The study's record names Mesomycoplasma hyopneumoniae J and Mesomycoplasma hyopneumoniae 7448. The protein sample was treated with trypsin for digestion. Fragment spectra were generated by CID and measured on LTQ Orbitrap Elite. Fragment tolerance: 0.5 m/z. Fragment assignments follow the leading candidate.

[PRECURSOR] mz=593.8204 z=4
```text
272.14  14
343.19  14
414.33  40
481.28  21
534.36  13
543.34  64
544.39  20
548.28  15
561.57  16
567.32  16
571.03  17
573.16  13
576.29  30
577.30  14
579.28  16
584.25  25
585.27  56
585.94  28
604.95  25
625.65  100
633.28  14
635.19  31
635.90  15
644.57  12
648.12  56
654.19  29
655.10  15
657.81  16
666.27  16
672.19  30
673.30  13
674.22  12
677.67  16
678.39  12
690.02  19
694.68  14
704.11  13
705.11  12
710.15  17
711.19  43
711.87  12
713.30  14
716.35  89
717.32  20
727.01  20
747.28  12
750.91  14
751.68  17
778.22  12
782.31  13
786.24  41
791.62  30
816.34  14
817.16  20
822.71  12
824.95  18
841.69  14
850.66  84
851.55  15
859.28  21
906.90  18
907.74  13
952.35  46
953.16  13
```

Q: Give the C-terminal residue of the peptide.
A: R = arginine.

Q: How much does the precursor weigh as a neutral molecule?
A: 2371.252 Da, i.e. (m/z − 1.00728) × 4.

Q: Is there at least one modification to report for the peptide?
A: Nope.

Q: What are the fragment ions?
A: {"y2": 272.14, "y3": 343.19, "y4": 414.33, "y5": 543.34, "y7": 713.30, "y13++": 694.68, "y14++": 750.91, "y15++": 816.34, "y17+++": 625.65, "y20+++": 711.19, "b16++": 859.28, "y5 M+1": 544.39}

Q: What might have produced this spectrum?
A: QLAADNKMLGRFNLSGIEAAPR
Probability correct: 99%
Runners-up: n/a

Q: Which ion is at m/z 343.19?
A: The peak at m/z 343.19 is the ion y3, which here means the last 3 residues (APR), charge 1+.

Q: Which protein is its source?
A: Chaperone protein DnaK (dnaK, Q4AAR4, Mesomycoplasma hyopneumoniae), residues 418 to 439.

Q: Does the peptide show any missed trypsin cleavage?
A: The missed-cleavage count is 2, with no cut after K7 and R11.